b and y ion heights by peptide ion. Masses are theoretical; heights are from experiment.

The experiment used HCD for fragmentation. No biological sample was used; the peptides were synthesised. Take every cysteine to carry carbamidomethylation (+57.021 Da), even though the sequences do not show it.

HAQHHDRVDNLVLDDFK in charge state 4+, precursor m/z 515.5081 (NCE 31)
147.113	120 "y1+"
209.103	70 "b2+"
294.181	400 "y2+"
337.162	40 "b3+"
366.173	130 "b9+++"
404.187	190 "b10+++"
409.208	80 "y3+"
441.882	100 "b11+++"
474.221	60 "b4+"
524.235	130 "y4+"
529.271	40 "y13+++"
548.755	100 "b9++"
605.777	999 "b10++"
637.319	460 "y5+"
641.322	10 "y16+++"
662.319	659 "b11++"
667.359	30 "y11++"
711.853	160 "b12++"
724.873	10 "y12++"
726.307	20 "b6+"
736.388	140 "y6+"
793.402	10 "y13++"
883.422	40 "b15++"
963.515	10 "y8+"

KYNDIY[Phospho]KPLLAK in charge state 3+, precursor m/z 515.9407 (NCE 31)
136.074	238 "immonium Y"
147.113	587 "y1+"
218.150	492 "y2+"
271.189	254 "y5++"
292.166	79 "b2+"
331.234	365 "y3+"
335.237	32 "y6++"
406.208	79 "b3+"
444.318	111 "y4+"
456.751	190 "y7++"
503.226	63 "b7++"
513.293	317 "y8++"
521.235	349 "b4+"
541.371	999 "y5+"
551.752	95 "b8++"
570.807	222 "y9++"
608.294	143 "b9++"
627.828	286 "y10++"
634.320	190 "b5+"
664.836	95 "b10++"
669.466	127 "y6+"
700.355	79 "b11++"
709.360	650 "y11++"
877.349	238 "b6+"
912.495	333 "y7+"
1005.444	127 "b7+"
1025.579	48 "y8+"
1140.606	79 "y9+"

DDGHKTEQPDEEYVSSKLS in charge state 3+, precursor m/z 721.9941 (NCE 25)
106.050	130 "y1+"
110.071	40 "immonium H"
219.134	260 "y2+"
231.061	70 "b2+"
347.229	170 "y3+"
392.216	50 "y7++"
425.142	150 "b4+"
434.261	210 "y4+"
456.196	380 "b8++"
504.723	130 "b9++"
521.293	799 "y5+"
553.237	170 "b5+"
562.236	599 "b10++"
620.361	649 "y6+"
626.757	509 "b11++"
627.298	999 "y11++"
691.279	979 "b12++"
772.810	809 "b13++"
822.345	539 "b14++"
865.861	310 "b15++"
870.420	80 "y15++"
909.377	140 "b16++"
911.385	689 "b8+"
973.424	290 "b17++"
1029.966	150 "b18++"
1041.510	140 "y9+"
1156.537	60 "y10+"
1253.590	150 "y11+"

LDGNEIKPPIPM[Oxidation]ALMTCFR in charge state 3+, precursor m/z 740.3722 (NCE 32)
175.119	90 "y1+"
229.118	360 "b2+"
286.140	60 "b3+"
400.183	40 "b4+"
414.199	90 "y6++"
482.218	70 "y3+"
529.225	230 "b5+"
571.761	999 "y9++"
583.266	250 "y4+"
642.309	100 "b6+"
714.306	450 "y5+"
725.356	909 "y12++"
770.404	70 "b7+"
789.404	260 "y13++"
827.390	310 "y6+"
845.946	110 "y14++"
898.427	549 "y7+"
964.510	130 "b9+"
995.999	50 "y17++"
1045.463	150 "y8+"
1077.594	370 "b10+"
1142.516	420 "y9+"
1352.652	50 "y11+"
1449.705	320 "y12+"

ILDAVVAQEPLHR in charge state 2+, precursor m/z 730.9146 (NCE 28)
175.119	120 "y1+"
227.175	160 "b2+"
312.178	50 "y2+"
342.202	230 "b3+"
413.239	260 "b4+"
425.262	10 "y3+"
475.264	50 "y8++"
512.308	280 "b5+"
522.315	360 "y4+"
524.799	40 "y9++"
560.317	110 "y10++"
611.376	80 "b6+"
617.831	140 "y11++"
651.357	180 "y5+"
674.373	90 "y12++"
682.413	50 "b7+"
779.416	340 "y6+"
850.453	879 "y7+"
939.515	40 "b9+"
949.521	999 "y8+"
1048.590	240 "y9+"
1119.627	100 "y10+"
1234.654	300 "y11+"
1286.710	20 "b12+"

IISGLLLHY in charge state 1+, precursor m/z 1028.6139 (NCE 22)
319.140	519 "y2+"
371.229	50 "b4+"
432.224	310 "y3+"
484.313	160 "b5+"
545.308	120 "y4+"
597.397	450 "b6+"
710.481	500 "b7+"
715.414	50 "y6+"
802.446	210 "y7+"
847.540	999 "b8+"

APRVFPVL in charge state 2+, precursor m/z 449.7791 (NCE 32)
132.102	180 "y1+"
169.097	20 "b2+"
286.171	80 "b5++"
325.198	30 "b3+"
328.223	20 "y3+"
334.698	260 "b6++"
424.267	60 "b4+"
571.335	999 "b5+"
668.388	20 "b6+"
767.456	200 "b7+"

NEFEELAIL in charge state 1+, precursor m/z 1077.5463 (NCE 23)
244.093	20 "b2+"
391.161	40 "b3+"
520.204	70 "b4+"
649.246	200 "b5+"
687.392	20 "y6+"
762.330	330 "b6+"
833.368	999 "b7+"
834.461	20 "y7+"
946.452	619 "b8+"

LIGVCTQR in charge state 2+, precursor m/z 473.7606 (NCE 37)
175.119	110 "y1+"
227.175	90 "b2+"
284.197	60 "b3+"
303.178	20 "y2+"
404.225	60 "y3+"
564.256	220 "y4+"
663.324	60 "y5+"
720.346	999 "y6+"
833.430	80 "y7+"